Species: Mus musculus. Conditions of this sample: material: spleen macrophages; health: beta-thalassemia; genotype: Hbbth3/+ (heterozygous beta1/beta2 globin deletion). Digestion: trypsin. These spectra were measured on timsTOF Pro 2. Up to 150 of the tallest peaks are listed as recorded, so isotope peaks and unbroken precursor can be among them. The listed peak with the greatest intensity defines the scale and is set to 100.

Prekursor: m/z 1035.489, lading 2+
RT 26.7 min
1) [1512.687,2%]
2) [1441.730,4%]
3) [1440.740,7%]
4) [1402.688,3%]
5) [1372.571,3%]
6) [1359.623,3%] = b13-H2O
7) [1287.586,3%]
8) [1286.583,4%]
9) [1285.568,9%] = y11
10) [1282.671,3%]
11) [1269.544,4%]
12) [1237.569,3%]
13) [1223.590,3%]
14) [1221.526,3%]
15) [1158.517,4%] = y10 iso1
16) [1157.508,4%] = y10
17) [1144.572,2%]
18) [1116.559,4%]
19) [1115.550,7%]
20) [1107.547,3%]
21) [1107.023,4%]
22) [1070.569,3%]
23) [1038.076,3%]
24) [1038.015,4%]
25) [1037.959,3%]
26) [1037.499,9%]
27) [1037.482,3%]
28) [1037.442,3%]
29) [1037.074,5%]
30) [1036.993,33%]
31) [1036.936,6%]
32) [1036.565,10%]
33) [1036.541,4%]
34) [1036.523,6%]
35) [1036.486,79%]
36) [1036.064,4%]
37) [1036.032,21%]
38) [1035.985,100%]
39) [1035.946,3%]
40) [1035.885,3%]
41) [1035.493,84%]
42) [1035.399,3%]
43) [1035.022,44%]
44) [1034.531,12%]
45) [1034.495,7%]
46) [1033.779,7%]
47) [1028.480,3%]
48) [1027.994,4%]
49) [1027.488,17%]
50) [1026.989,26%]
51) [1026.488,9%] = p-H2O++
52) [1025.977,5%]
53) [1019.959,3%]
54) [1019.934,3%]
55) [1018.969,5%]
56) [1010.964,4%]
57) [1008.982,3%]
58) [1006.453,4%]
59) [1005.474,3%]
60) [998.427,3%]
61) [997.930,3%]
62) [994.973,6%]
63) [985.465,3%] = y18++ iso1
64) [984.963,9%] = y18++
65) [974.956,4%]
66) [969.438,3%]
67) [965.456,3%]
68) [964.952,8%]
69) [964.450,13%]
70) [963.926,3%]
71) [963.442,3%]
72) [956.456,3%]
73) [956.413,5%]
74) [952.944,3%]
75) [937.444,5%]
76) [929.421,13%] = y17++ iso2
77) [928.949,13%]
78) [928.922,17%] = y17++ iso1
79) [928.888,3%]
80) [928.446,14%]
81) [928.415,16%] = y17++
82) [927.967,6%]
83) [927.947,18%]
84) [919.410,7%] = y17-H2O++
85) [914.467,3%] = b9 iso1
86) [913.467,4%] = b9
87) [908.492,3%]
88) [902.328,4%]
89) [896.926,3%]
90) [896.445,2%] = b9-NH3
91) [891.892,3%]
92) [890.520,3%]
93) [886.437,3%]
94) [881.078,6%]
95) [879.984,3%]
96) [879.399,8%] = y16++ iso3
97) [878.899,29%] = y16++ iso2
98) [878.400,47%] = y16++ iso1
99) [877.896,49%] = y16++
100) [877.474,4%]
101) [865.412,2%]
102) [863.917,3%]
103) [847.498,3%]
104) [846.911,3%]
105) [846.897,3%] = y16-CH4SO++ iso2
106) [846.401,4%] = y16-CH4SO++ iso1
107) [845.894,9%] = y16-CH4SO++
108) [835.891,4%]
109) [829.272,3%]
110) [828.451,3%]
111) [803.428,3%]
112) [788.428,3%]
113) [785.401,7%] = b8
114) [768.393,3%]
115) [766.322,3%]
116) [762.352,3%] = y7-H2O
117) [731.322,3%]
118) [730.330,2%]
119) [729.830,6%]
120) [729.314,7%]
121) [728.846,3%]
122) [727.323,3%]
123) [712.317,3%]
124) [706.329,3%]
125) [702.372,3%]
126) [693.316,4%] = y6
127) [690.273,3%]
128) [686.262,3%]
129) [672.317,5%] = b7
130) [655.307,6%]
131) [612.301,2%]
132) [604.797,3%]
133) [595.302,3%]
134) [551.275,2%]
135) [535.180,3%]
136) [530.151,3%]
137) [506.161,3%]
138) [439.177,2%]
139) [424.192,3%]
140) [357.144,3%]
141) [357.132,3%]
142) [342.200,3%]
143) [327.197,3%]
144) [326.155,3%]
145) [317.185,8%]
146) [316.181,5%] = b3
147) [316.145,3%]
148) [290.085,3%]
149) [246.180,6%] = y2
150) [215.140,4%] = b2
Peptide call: TLTPSGDLQETFSGM(ox)DQVK [high]
Molecular formula: C87H140N22O34S; Theoretical neutral mass: 2068.9623 Da; Bond coverage: 8 of 18; From protein: Presequence protease, mitochondrial (Pitrm1, Q8K411); Location: 729-747